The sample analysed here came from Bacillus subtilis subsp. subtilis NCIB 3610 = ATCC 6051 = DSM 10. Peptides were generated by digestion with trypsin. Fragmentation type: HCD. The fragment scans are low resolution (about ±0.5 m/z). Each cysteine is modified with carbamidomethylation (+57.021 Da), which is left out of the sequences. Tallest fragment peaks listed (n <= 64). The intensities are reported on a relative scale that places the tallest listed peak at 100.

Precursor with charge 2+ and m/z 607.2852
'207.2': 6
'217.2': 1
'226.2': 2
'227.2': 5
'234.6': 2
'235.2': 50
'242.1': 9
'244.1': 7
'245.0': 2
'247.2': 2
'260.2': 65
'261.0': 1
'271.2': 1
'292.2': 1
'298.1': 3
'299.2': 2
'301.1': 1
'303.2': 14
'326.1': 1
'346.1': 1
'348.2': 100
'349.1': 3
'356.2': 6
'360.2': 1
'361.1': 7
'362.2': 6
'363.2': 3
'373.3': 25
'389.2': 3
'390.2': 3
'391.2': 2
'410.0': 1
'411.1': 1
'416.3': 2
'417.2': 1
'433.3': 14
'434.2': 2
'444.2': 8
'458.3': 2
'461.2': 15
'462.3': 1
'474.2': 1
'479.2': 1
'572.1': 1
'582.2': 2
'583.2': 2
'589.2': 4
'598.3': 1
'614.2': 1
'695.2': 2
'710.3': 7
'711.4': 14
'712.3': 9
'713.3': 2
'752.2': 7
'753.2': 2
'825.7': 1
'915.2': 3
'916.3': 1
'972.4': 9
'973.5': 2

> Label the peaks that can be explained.
227.2  y2-NH3+
242.1  b3+
244.1  y2+
348.2  y6++
373.3  y3-H2O+
444.2  b5-H2O+
695.2  y6+
752.2  y7+
753.2  y7+ isotope
915.2  y8+
916.3  y8+ isotope
972.4  y9+
973.5  y9+ isotope

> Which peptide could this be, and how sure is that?
AGIGYGGSCFPK
Match probability: 0.90

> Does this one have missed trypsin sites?
No site was missed.

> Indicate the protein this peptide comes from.
UDP-glucose 6-dehydrogenase YwqF (ywqF, P96718), residues 252 to 263 (not unique: other genes encoding it, 1).